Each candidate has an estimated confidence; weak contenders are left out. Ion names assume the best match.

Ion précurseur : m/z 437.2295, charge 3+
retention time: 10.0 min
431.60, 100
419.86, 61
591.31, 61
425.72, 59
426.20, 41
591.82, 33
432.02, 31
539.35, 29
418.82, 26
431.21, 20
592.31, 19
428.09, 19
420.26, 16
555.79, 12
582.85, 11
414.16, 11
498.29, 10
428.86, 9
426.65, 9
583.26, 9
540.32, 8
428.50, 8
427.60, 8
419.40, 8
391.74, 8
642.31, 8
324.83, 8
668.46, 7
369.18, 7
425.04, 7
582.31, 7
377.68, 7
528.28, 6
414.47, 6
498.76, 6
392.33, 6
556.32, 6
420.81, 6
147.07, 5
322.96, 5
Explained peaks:
prec-H2O+++: 431.60
y10++: 591.31
y4: 539.35
y3-H2O: 420.26
y9++: 555.79
b4: 414.16
y8++: 498.29
y4 isotope: 540.32
y6++: 391.74
b6: 642.31
y5: 668.46
b5: 528.28
y1: 147.07
Candidates, best first:
* KADVNNETYKK - 0.99
Chemical formula: C56H92N16O20
Theoretical neutral mass: 1308.6674 Da
Matched intensity: 39%
Protein: NLPA lipoprotein (Blon_1721, B7GSW7)

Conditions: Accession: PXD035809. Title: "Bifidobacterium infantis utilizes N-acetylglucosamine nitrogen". The study covers Bifidobacterium longum subsp. infantis and Bifidobacterium longum subsp. infantis ATCC 15697 = JCM 1222 = DSM 20088. Mid-exponential cell pellets, PBS-washed, lysed in SDS and sonicated; S-Trap reduction, alkylation and trypsin digestion; ZipTip C18 cleanup; Easy-nLC 1000 nanoLC on Orbitrap Fusion, label-free, PEAKS search with 15N as a variable modification. Digestion was done with trypsin. Which instrument? Orbitrap Fusion. Fragments were measured at unit resolution, so match them within 0.5 m/z.